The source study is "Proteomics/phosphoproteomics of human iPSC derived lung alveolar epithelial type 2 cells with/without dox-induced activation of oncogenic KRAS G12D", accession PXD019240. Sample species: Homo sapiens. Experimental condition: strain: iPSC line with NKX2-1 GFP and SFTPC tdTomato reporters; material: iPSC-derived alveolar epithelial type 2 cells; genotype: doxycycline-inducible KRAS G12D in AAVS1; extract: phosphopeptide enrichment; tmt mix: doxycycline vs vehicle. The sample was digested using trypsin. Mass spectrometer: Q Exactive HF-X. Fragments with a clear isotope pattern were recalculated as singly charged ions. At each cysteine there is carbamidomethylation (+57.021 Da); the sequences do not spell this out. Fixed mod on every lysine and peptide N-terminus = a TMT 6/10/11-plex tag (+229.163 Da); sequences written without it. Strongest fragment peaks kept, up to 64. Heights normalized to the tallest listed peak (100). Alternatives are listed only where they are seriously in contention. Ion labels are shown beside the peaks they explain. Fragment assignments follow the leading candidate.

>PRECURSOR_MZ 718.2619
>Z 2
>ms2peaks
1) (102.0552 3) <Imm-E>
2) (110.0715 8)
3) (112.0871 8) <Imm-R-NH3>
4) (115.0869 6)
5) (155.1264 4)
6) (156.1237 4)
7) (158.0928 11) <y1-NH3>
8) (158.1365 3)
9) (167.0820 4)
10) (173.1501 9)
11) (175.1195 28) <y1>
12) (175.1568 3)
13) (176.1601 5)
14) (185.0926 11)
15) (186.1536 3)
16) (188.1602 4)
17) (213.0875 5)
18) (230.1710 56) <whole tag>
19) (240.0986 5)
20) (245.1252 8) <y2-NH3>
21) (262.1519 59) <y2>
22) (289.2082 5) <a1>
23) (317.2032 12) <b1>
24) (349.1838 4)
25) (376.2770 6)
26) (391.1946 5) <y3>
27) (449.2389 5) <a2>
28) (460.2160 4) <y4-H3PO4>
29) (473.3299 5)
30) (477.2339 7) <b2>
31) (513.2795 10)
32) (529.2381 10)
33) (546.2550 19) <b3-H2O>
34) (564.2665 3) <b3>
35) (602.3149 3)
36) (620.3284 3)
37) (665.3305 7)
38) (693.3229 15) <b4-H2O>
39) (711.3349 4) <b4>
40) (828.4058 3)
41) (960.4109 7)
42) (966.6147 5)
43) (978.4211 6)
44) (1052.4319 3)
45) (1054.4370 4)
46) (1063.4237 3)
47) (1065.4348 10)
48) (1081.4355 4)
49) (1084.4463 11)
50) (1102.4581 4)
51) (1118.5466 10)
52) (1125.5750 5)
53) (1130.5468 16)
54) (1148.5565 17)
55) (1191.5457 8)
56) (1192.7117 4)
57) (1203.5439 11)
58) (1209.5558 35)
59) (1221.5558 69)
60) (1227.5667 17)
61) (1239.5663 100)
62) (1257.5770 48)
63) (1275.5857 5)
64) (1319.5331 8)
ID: SCSFS[+79.9663]S[+79.9663]ESR, 95%
Modifications: phosphorylation on S5 and phosphorylation on S6; Molecular formula: C48[13C]4H85N14[15N]O26P2S; Theoretical neutral mass: 1434.5091 Da; Bond coverage: 7 of 8; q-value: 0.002; Protein's organism: Homo sapiens; Order not fixed by the main ion series: none